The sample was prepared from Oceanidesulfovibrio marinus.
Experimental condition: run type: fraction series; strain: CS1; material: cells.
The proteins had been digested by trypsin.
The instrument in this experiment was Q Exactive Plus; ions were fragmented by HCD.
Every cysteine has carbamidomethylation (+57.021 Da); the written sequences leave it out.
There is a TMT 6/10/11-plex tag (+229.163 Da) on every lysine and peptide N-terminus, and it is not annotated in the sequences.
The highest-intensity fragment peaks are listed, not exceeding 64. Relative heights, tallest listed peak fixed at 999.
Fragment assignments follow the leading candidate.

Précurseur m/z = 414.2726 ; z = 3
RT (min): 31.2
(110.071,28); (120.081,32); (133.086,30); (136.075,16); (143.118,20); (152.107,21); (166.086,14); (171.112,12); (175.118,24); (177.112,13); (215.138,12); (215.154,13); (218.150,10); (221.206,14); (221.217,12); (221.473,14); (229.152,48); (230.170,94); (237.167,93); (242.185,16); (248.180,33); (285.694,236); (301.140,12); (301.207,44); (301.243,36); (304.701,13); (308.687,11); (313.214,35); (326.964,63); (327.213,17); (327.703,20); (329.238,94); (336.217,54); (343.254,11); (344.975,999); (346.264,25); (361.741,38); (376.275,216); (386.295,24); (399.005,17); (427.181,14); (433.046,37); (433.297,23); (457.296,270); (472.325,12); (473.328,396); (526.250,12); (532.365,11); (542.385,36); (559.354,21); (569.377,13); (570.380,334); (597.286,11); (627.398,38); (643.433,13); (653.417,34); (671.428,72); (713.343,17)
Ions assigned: y(2) = 473.328 | b(3) = 570.380 | b(2) = 457.296 | y(3)(2+) = 285.694 | y(1) = 376.275 | cleaved tag = 230.170 | b(1) = 329.238 | y(2)(2+) = 237.167 | b(4) = 671.428 | y(4)(2+) = 336.217 | a(1) = 301.243 | a(3) = 542.385 | b(4)-H2O = 653.417 | y(4)-NH3(2+) = 327.703 | y(4)-H2O(2+) = 327.213 | a(4) = 643.433 | internal-LT = 215.138
Possible sequences:
1. VQLTPPK | 0.99
Modified residues: only the fixed ones
Molecular formula: C52[13C]8H103N11[15N]2O14
Theoretical neutral mass: 1239.7957 Da
Matched intensity: 52%
Cleavages seen: 6 of 6
Source protein: Diaminopimelate epimerase (dapF, A0A6P1ZCQ3)
Species: Oceanidesulfovibrio marinus
Order not fixed by the main ion series: none